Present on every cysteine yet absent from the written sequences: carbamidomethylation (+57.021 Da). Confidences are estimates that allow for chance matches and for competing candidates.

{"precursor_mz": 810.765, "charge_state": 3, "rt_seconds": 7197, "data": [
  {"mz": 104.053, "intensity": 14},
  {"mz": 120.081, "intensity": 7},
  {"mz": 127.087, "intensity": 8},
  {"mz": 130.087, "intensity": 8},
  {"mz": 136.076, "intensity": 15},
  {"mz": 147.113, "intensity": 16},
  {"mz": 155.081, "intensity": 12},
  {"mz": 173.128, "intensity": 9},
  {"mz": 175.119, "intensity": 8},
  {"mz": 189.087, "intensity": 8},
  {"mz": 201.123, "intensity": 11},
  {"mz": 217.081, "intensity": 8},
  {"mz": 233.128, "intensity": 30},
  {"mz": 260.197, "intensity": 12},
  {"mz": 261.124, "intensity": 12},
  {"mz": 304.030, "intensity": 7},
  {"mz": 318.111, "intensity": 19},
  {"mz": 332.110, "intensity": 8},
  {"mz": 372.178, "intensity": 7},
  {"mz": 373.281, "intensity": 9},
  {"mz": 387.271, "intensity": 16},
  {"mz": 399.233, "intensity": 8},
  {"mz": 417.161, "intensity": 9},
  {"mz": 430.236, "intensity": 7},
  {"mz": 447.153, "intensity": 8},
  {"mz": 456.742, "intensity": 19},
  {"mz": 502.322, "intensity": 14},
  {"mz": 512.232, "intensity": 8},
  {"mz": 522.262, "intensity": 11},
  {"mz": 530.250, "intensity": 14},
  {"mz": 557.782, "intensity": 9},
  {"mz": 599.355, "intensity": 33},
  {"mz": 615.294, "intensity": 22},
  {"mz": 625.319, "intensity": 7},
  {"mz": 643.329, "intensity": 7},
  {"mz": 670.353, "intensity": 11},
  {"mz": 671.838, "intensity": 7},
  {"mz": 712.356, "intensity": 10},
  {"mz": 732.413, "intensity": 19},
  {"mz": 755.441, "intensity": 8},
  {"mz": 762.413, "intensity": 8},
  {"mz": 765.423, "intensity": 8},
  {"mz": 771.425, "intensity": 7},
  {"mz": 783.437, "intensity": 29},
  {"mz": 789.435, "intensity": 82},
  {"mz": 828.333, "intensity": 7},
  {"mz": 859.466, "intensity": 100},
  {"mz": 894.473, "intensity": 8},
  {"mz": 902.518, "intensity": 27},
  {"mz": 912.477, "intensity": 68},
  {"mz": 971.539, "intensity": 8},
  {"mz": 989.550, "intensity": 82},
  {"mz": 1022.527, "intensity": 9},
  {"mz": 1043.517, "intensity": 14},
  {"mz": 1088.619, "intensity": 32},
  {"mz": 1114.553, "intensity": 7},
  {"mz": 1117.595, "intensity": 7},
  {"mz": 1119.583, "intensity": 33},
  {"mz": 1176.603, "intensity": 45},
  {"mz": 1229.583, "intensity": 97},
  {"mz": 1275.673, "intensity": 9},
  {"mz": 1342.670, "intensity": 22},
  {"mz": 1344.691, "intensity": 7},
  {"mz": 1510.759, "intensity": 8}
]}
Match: ERLPSSIEMADLVSIGTEELIK - 99%
Formula: C105H180N26O37S; Calculated monoisotopic mass: 2429.2723 Da; Share of listed intensity explained: 63%; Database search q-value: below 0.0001; Protein's organism: Helicobacter cinaedi; Residues whose order the peaks leave open: E1-L3, P4-S6, T17-E18
Peaks accounted for: 104.05: immonium M; 130.09: y1-NH3; 147.11: y1; 173.13: internal-SI-CO; 201.12: internal-SI; 260.20: y2; 318.11: internal-MAD; 372.18: internal-EEL; 373.28: y3; 399.23: b3; 417.16: internal-GTEE; 447.15: internal-EMAD; 456.74: b8²⁺; 502.32: y4; 522.26: b9²⁺; 557.78: b10²⁺; 615.29: b11²⁺; 670.35: b6; 671.84: b12²⁺; 732.41: y6; 755.44: a7; 765.42: b7-H2O; 771.43: y7-H2O; 783.44: b7; 789.44: y7; 894.47: b8-H2O; 902.52: y8; 912.48: b8; 971.54: y9-H2O; 989.55: y9; 1043.52: b9; 1088.62: y10; 1114.55: b10; 1229.58: b11; 1342.67: b12; 1510.76: b14-H2O
Probable second peptide in the scan: SEDSFYVLGSAVGPYPYPDLVR (3+, m/z 811.07): 175.12: y1; 217.08: b2; 332.11: b3; 387.27: y3; 762.41: y6; 859.47: y7; 1022.53: y8; 1119.58: y9; 1176.60: y10; 1275.67: y11

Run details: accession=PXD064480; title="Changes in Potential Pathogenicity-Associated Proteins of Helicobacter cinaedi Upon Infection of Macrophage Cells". Biological source: Helicobacter cinaedi CCUG 18818 = ATCC BAA-847. The sample: strain: ATCC BAA-847. The enzyme used for digestion was trypsin. Instrument = Q Exactive HF.